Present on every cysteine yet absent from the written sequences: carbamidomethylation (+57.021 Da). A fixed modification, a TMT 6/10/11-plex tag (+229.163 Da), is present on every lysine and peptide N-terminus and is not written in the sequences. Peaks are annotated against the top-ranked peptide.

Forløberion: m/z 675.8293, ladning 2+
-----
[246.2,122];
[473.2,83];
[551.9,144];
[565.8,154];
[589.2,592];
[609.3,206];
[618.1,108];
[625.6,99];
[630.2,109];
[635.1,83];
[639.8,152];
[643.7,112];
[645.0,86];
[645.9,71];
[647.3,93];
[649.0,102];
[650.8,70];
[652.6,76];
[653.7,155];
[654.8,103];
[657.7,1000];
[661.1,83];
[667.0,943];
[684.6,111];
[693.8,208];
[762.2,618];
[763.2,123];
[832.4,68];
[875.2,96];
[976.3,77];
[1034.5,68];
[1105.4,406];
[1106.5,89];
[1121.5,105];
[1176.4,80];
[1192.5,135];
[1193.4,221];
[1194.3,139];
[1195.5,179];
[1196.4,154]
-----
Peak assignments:
p-H2O²⁺ 667.0
b4 762.2
y5 589.2
b7 1105.4
b4+i 763.2
y2 246.2
b3-NH3 630.2
b5 875.2
b3 647.3
b7+i 1106.5
b8 1176.4
b6 976.3
y7 832.4
Sequence: CEQDITEAR
Confidence in the match: 0.99
Elemental formula: C51[13C]4H92N15[15N]O21S | Calculated monoisotopic mass: 1349.6448 Da | Mass error: -0.6 ppm | Protein match: Eisosome protein 1 (EIS1, Q05050) | Organism: Saccharomyces cerevisiae | Neutral mass: 1349.644 Da | Order taken from the database: C1-E2

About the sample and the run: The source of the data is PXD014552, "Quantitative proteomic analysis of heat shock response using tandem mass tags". The specimen is from Saccharomyces cerevisiae. Reduction (TCEP), alkylation (iodoacetamide), chloroform-methanol cleanup, trypsin digestion, Sep-Pak desalting, TMT 2-plex labelling, basic-pH C18 fractionation into super-fractions, nano-LC C18 on Orbitrap Fusion/Lumos with CID MS2 ion trap and SPS-HCD MS3 (multinotch). Fragments were measured at unit resolution, so match them within 0.5 m/z.